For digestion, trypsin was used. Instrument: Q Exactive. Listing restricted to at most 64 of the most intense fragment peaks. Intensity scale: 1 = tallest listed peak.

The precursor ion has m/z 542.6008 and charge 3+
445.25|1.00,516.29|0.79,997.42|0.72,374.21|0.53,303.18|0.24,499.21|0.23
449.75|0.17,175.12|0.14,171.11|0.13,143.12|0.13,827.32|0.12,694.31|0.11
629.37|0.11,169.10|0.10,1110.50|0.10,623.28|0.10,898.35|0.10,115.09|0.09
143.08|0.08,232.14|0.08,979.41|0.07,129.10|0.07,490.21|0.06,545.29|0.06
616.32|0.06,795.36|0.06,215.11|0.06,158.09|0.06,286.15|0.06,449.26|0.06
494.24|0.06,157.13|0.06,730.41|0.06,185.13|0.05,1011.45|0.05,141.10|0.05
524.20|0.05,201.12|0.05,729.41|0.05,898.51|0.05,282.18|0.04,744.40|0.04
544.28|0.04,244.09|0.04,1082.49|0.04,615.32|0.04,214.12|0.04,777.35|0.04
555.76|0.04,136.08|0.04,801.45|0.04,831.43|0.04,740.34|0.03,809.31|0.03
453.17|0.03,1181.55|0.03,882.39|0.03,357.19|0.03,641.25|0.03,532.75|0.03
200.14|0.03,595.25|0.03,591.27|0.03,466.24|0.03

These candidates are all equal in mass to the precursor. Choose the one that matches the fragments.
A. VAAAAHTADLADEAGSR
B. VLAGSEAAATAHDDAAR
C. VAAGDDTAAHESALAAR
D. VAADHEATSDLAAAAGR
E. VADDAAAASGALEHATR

D; VAADHEATSDLAAAAGR.

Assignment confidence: 99%
Fragment ions: int. AA-28 at 115.09, int. AA at 143.08, a2 at 143.12, int. LA-28 at 157.13, y1-17 at 158.09, b2 at 171.11, y1 at 175.12, int. LA at 185.13, int. AAA at 214.12, y2-17 at 215.11, y2 at 232.14, y3-17 at 286.15, y3 at 303.18, y4-17 at 357.19, y4 at 374.21, y5 at 445.25, int. ADHE at 453.17, a5 at 466.24, b10-18^2+ at 490.21, b5 at 494.24, b10^2+ at 499.21, y6 at 516.29, b11^2+ at 555.76, b12^2+ at 591.27, b6 at 623.28, y7 at 629.37, b7 at 694.31, y8 at 744.40, b8-18 at 777.35, b8 at 795.36, y9 at 831.43, b9 at 882.39, b10-18 at 979.41, b10 at 997.42, b11 at 1110.50, b12 at 1181.55